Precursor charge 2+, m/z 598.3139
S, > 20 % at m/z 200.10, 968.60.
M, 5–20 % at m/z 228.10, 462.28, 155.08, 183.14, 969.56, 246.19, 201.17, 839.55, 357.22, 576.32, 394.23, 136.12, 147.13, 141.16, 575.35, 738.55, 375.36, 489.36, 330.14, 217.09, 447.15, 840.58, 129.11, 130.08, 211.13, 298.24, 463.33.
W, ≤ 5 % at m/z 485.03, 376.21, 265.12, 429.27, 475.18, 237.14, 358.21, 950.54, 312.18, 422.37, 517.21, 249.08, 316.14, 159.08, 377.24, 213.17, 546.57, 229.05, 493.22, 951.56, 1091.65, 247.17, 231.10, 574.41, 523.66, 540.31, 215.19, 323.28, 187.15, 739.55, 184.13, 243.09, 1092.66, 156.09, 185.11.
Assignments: 129.11 (y(1)-H2O) | 136.12 (imm. Y) | 147.13 (y(1)) | 200.10 (a(2)) | 211.13 (b(2)-NH3) | 228.10 (b(2)) | 246.19 (y(2)) | 357.22 (b(3)) | 375.36 (y(3)) | 462.28 (y(4)) | 463.33 (y(4) 13C) | 575.35 (y(5)) | 738.55 (y(6)) | 739.55 (y(6) 13C) | 839.55 (y(7)) | 840.58 (y(7) 13C) | 968.60 (y(8)) | 969.56 (y(8) 13C)
Match: NIETYLSEVK
Posterior probability: 99%
PTMs: none | Theoretical neutral mass: 1194.6132 Da | Precursor mass error: +0.0 ppm | Bond coverage: 8 of 9 | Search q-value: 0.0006 | Species: Fusarium oxysporum | Measured neutral mass: 1194.613 Da | Order not fixed by the main ion series: N1-I2

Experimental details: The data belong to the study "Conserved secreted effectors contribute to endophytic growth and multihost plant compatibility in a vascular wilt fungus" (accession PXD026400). Sample: Fusarium oxysporum f. sp. lycopersici 4287. Sample details: strain: 4287; extract: secreted proteins, 3 kDa cutoff concentrate, in-gel trypsin digest. The protease used was trypsin. Instrument | LTQ Orbitrap Elite. MS2 resolution: low (0.5 m/z tolerance).